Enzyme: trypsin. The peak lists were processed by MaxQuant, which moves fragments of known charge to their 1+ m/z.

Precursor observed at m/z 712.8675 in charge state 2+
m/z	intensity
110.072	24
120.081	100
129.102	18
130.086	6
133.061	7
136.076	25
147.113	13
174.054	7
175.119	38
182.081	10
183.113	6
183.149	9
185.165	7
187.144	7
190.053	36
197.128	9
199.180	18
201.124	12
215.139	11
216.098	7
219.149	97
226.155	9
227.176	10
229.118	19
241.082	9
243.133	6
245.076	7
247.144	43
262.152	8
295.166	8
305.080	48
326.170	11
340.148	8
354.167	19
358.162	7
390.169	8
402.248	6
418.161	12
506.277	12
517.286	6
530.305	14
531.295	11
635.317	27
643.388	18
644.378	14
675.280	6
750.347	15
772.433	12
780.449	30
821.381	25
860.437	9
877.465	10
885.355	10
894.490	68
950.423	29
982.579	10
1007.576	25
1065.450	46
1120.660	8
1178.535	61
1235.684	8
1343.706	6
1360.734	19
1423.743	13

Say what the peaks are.
175.119: y1, 402.248: y3, 530.305: y4, 643.388: y5, 780.449: y6, 894.490: y7, 1007.576: y8, 1120.660: y9, 1235.684: y10, 190.053: b1, 305.080: b2, 418.161: b3, 877.465: y7-NH3, 241.082: b2-CH4SO, 354.167: b3-CH4SO, 390.169: a3, 110.072: H immonium

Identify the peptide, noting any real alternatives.
(+42.01)-M(+15.99)DLINHLQNLR
Est. probability: 99%

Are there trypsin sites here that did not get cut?
None were missed.